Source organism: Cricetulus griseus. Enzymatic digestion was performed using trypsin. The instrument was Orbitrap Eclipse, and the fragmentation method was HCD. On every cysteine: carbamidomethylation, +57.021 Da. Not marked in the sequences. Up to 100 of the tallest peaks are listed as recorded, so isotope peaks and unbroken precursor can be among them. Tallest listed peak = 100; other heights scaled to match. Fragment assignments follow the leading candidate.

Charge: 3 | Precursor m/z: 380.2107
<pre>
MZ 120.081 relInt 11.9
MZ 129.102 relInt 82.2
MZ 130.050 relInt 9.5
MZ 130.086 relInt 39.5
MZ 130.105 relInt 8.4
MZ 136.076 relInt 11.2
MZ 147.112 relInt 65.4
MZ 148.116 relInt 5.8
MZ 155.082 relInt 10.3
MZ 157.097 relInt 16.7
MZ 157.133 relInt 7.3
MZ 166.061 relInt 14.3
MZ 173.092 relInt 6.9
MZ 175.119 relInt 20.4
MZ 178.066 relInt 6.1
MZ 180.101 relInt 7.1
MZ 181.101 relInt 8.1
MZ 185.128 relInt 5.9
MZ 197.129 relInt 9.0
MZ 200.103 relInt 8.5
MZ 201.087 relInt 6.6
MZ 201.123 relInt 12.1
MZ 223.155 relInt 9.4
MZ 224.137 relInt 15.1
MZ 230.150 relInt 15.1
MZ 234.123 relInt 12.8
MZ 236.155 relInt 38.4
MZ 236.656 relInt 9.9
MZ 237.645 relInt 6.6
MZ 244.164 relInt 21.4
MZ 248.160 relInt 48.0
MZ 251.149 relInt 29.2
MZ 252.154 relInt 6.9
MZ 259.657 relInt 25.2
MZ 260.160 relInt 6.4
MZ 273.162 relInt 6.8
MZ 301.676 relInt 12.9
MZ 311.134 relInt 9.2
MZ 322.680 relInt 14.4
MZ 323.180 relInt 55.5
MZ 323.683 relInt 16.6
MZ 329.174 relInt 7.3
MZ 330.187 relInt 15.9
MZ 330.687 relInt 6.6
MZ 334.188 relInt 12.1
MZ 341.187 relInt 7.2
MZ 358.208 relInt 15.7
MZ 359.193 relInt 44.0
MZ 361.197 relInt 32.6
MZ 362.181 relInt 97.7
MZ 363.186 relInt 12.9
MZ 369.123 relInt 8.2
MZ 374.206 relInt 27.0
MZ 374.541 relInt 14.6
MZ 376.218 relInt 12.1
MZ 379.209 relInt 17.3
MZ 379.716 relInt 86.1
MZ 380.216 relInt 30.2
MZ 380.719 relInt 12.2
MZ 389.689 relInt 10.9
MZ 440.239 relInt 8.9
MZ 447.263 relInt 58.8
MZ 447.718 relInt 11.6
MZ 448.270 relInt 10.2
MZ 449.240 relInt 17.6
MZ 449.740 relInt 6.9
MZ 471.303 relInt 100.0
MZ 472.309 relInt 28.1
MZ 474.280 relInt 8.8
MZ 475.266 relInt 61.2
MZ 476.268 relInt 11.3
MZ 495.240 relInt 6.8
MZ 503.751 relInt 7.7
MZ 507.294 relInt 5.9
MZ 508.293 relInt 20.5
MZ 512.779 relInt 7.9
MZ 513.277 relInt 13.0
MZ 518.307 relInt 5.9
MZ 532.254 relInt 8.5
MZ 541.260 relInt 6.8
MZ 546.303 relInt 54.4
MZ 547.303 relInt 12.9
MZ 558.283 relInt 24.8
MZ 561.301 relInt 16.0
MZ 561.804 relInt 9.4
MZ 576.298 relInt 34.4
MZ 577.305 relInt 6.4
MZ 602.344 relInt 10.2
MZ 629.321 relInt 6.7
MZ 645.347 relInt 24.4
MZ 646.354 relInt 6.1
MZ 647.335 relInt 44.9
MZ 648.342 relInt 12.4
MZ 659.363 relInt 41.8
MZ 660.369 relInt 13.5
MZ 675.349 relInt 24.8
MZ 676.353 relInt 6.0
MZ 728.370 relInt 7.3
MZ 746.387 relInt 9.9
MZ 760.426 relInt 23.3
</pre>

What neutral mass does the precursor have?
The expression (m/z − 1.00728) × 3 evaluates to 1137.610 Da.

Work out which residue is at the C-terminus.
K (lysine).

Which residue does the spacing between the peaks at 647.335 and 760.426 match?
A residue mass of 113.084, that of leucine or isoleucine (L/I), matches the observed gap of 113.091.

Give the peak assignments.
147.112 = y1; 248.160 = y2; 376.218 = y3; 576.298 = y5; 647.335 = y6; 760.426 = y7; 449.240 = y8^2; 129.102 = y1-H2O; 130.086 = y1-NH3; 230.150 = y2-H2O; 358.208 = y3-H2O; 359.193 = y3-NH3; 180.101 = y3-NH3^2; 558.283 = y5-H2O; 629.321 = y6-H2O; 440.239 = y8-H2O^2; 224.137 = b2-H2O; 361.197 = b3-H2O; 362.181 = b3-NH3; 181.101 = b3-H2O^2; 474.280 = b4-H2O; 475.266 = b4-NH3; 237.645 = b4-H2O^2; 546.303 = b5-NH3; 273.162 = b5-H2O^2; 675.349 = b6-NH3; 746.387 = b7-NH3; 374.206 = precursor-H2O^3; 157.133 = int. LA-CO; 173.092 = int. AE-CO; 185.128 = int. LA; 200.103 = int. AQ; 201.087 = int. AE; 223.155 = int. LH-CO; 251.149 = int. LH; 130.105 = y1-H2O isotope; 148.116 = y1 isotope; 252.154 = int. LH isotope; 363.186 = b3-NH3 isotope; 374.541 = precursor-H2O^3 isotope; 449.740 = y8^2 isotope; 476.268 = b4-NH3 isotope; 547.303 = b5-NH3 isotope; 577.305 = y5 isotope; 648.342 = y6 isotope; 676.353 = b6-NH3 isotope

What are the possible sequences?
QLHLAEAQTK - 99%

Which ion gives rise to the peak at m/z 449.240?
Ion y8^2 is the peak at m/z 449.240: the last 8 residues (HLAEAQTK), charge 2+.